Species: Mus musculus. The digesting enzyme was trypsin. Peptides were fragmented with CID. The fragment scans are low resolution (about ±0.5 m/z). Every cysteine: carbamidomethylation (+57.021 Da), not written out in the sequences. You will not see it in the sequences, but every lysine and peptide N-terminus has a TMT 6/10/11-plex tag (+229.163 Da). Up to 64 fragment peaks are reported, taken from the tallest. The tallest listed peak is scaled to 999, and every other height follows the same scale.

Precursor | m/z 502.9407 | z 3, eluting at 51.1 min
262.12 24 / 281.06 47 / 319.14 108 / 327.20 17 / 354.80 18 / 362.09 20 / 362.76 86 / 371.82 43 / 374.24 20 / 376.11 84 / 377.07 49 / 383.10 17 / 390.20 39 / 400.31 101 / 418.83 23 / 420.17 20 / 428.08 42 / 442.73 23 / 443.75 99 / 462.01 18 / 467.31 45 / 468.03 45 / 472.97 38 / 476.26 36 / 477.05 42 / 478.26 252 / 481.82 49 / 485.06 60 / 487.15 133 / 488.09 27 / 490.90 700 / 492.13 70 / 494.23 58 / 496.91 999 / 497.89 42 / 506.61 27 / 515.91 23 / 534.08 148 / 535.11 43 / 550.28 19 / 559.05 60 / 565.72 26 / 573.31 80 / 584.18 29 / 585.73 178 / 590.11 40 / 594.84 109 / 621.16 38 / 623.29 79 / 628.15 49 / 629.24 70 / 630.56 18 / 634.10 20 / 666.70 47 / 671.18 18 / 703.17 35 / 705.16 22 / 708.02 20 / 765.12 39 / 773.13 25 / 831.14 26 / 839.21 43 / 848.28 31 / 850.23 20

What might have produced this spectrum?
AGLLSAGSSGSAGSR
Certainty: firm, 99%

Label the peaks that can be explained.
- 262.12: y2
- 319.14: y3
- 390.20: y4
- 400.31: b7++
- 418.83: y10++
- 443.75: b8++
- 478.26: b9-H2O++
- 487.15: b9++
- 496.91: precursor-H2O+++
- 534.08: y6
- 535.11: y6 isotope
- 585.73: b12-H2O++
- 594.84: b12++ or y14-H2O++
- 621.16: y7

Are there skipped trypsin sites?
Zero.

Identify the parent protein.
C-Jun-amino-terminal kinase-interacting protein 1 (Mapk8ip1, Q9WVI9), residues 72 to 86.